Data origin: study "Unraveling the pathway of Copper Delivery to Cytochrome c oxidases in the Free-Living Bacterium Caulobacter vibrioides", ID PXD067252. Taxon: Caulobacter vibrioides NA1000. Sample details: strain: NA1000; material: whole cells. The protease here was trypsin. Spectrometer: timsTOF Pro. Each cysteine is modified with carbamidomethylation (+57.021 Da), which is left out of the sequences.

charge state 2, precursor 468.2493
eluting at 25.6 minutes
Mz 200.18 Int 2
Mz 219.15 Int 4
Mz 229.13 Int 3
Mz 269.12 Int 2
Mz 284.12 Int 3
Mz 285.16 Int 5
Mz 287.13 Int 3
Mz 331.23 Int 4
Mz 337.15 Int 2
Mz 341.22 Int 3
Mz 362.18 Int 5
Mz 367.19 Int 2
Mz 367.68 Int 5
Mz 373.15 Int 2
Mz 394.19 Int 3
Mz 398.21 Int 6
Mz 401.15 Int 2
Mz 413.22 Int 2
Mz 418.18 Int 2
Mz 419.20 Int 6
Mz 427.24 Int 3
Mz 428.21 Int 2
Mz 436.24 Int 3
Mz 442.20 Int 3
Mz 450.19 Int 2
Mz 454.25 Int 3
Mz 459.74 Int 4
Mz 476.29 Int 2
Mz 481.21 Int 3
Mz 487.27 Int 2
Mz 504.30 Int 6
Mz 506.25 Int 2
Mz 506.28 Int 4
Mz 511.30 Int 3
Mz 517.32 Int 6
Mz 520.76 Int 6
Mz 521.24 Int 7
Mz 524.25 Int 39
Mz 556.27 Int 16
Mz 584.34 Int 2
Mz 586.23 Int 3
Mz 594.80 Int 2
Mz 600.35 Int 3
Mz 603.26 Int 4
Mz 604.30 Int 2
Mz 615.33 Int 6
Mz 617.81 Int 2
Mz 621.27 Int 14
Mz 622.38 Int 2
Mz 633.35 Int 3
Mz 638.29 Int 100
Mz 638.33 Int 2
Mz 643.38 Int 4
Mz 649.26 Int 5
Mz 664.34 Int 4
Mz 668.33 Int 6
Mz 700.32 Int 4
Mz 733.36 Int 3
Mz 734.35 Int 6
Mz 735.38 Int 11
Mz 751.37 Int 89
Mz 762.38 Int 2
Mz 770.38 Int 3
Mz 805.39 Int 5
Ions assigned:
285.16  internal LNG
287.13  y2-NH3
341.22  internal LLN
367.19  y6-H2O++
367.68  y6-NH3++
450.19  y3-NH3
459.74  prec-NH3++
524.25  y4
621.27  y5-NH3
638.29  y5
733.36  y6-H2O
734.35  y6-NH3
751.37  y6
Candidates:
1) ALLNGYER, probability 0.90
Elemental formula: C41H66N12O13
Theoretical neutral mass: 934.4872 Da
Precursor error: -3.4 ppm
Share of listed intensity explained: 58%
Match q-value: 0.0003
From protein: Homoserine kinase (thrB, B8H4W6)
Protein positions: 247-254
Taxon: Caulobacter vibrioides
Residues the ladder does not order: A1-L2, G5-R8